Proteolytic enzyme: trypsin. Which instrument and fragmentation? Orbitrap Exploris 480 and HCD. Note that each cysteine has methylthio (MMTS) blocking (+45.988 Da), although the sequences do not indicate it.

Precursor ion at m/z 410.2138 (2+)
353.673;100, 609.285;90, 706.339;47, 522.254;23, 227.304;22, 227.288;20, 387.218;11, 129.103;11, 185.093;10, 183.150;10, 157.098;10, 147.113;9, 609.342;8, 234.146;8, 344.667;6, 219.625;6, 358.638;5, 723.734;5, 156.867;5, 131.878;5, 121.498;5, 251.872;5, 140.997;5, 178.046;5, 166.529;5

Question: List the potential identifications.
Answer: LPSSSNSK
Assignment confidence: 99%

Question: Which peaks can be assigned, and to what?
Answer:
- y1 +K, 147.113
- y2 +S, 234.146
- y5 +SSN, 522.254
- y6 +S, 609.285
- y7 +P, 706.339
- y7++, 353.673
- y1-H2O, 129.103
- y7-H2O++, 344.667
- a2, 183.150
- int. PS-CO, 157.098
- int. PS, 185.093

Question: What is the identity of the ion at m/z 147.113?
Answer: Peak at m/z 147.113, assigned y1: the last residue (K), charge 1+.

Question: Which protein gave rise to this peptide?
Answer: Vesicle-associated membrane protein 724 (VAMP724, O23429), residues 39 to 46.